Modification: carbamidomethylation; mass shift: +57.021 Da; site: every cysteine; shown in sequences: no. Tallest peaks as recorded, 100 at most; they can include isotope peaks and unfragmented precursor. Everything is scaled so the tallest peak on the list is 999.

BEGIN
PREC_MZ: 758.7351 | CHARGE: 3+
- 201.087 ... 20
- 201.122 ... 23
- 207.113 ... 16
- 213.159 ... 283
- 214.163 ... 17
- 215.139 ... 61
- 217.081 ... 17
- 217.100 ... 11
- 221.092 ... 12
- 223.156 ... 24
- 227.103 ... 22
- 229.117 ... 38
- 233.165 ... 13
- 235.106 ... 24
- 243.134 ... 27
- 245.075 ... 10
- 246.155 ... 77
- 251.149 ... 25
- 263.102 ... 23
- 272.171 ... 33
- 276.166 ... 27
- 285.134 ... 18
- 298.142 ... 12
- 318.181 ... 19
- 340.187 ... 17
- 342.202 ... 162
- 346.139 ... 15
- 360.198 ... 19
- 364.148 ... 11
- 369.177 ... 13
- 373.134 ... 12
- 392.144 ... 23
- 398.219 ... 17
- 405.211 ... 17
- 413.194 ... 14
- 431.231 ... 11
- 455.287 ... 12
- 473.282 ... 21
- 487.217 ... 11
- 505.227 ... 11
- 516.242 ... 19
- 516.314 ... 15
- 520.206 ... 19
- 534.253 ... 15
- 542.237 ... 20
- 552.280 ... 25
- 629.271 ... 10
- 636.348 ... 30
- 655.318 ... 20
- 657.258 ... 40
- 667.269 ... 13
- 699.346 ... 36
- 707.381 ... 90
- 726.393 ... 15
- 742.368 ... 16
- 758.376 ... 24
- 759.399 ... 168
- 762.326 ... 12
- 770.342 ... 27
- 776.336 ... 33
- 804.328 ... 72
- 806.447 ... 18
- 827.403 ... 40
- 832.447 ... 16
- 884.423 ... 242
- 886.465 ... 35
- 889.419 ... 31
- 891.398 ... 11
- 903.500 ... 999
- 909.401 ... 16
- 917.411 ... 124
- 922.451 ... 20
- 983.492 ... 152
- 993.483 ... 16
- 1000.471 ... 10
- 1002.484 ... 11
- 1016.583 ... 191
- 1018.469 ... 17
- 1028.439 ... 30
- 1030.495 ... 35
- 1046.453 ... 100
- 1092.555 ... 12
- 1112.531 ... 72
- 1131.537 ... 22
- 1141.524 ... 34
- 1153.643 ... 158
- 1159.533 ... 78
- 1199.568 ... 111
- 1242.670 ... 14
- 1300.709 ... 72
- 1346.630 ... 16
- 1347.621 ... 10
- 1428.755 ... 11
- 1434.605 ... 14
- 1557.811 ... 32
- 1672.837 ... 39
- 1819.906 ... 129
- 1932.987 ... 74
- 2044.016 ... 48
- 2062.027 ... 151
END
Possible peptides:
#1 LVEIFDEQFHIPVAYINAR | confident, 99%
Modifications: none; Mass error: -0.4 ppm; Intensity explained: 60%; Cleavages seen: 16 of 18; Order not fixed by the main ion series: L1-V2, A18-R19
Marked peaks:
201.122,internal VE-CO
207.113,internal AY-CO
213.159,b2
214.163,b2+i
215.139,internal EI-CO
217.081,internal DE-CO
223.156,internal HI-CO
229.117,internal VE
235.106,internal AY
243.134,internal EI
245.075,internal DE
246.155,y2
251.149,internal HI
263.102,internal FD
285.134,internal FH
342.202,b3
360.198,y3
373.134,internal DEQ
392.144,internal FDE
398.219,internal FHI
413.194,internal QFH
431.231,internal PVAY
455.287,b4
473.282,y4
505.227,internal EIFD
520.206,internal FDEQ
542.237,internal EQFH
636.348,y5
707.381,y6
806.447,y7
886.465,y8-NH3
903.500,y8
1016.583,y9
1153.643,y10
1300.709,y11
1428.755,y12
1557.811,y13
1672.837,y14
1819.906,y15
1932.987,y16
2044.016,y17-H2O
2062.027,y17

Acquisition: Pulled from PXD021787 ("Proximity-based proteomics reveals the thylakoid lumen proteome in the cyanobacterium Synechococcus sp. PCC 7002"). Organisms in this study: Synechococcus sp. and Picosynechococcus sp. PCC 7002. The sample: strain: PCC 7002; material: cells; medium: A+ medium, 37 °C, continuous light; treatment: biotin-phenol 2.5 mM 30 min then H2O2 10 mM 1 min (APEX2 labelling); extract: streptavidin enrichment of biotinylated proteins, on-bead trypsin digest. The proteins were cleaved with trypsin. Instrument | Q Exactive HF-X. The peak lists were processed by MaxQuant, which moves fragments of known charge to their 1+ m/z.